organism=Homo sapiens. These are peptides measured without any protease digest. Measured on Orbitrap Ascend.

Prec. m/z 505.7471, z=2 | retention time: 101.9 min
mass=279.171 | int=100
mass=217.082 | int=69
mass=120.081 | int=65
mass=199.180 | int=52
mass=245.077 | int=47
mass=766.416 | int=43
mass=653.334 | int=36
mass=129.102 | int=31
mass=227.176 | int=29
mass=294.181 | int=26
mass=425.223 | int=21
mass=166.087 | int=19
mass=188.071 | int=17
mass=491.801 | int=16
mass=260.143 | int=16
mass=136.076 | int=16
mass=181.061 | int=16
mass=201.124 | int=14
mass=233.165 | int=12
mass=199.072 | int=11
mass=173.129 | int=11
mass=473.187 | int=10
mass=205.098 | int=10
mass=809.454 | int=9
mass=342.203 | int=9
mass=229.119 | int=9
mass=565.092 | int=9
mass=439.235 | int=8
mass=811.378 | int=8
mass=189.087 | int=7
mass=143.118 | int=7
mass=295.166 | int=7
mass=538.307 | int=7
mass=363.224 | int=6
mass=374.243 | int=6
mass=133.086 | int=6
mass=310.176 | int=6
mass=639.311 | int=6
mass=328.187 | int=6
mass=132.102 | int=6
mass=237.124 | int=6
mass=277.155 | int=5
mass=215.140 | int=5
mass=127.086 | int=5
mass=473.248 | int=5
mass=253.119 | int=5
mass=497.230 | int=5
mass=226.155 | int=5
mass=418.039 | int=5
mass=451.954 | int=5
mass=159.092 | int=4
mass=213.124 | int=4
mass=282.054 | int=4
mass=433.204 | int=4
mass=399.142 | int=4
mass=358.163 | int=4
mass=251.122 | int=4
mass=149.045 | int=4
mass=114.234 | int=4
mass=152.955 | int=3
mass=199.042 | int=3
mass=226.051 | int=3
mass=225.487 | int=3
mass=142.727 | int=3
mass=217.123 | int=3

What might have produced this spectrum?
DELDIMKF [0.99]

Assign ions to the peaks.
166.087 (y1+); 294.181 (y2+); 425.223 (y3+); 538.307 (y4+); 653.334 (y5+); 766.416 (y6+); 245.077 (b2+); 358.163 (b3+); 473.187 (b4+); 277.155 (y2-NH3+); 217.082 (a2+); 497.230 (parent-NH3++); 201.124 (int LD-CO); 229.119 (int LD); 260.143 (int MK); 342.203 (int LDI); 120.081 (imm. F)

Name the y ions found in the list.
y1, y2, y3, y4, y5 and y6.